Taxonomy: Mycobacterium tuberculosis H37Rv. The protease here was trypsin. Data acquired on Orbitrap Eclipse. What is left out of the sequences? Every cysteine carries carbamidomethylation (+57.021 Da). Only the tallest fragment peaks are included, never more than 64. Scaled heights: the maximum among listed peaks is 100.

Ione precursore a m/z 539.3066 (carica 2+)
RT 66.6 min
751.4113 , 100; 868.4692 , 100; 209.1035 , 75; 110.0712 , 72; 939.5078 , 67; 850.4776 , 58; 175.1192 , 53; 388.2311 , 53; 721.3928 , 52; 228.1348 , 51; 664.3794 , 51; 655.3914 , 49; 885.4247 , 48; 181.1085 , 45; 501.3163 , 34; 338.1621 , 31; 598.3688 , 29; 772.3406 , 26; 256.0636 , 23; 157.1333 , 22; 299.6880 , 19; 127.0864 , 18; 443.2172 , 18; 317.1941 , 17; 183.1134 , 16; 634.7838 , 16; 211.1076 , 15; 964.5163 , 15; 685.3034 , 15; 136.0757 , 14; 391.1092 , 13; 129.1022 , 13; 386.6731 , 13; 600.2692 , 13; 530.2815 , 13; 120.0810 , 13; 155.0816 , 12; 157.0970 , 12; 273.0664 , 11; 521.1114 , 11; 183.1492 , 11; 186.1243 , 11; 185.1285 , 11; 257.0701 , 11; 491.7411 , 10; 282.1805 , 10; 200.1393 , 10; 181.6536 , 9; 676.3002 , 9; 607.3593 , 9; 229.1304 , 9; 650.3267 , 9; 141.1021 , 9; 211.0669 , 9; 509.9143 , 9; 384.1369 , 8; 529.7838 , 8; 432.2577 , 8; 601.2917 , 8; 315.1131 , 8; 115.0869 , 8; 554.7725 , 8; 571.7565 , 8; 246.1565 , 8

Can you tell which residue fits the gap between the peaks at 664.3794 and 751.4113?
Taking the difference yields 87.0319, in agreement with serine (S), residue mass 87.0320.

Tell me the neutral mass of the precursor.
1076.599 Da, where the mass equals 2 times (m/z − 1.00728).

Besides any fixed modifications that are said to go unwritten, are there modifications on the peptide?
No, none to report.

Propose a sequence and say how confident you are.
{"LNVSGGVLYR": "secure, 99%"}

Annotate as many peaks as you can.
136.0757 → imm Y
175.1192 → y1+
200.1393 → a2+
211.1076 → b2-NH3+
228.1348 → b2+
607.3593 → y5+
664.3794 → y6+
751.4113 → y7+
850.4776 → y8+
964.5163 → y9+
Apparently also in the isolation window: YEHRADLPCGSTIGPLAAAR/4 at m/z 539.52, with y2+ 246.1565, y3+ 317.1941, y4+ 388.2311, y5+ 501.3163, y6+ 598.3688, y7+ 655.3914, b6+ 772.3406, b7+ 885.4247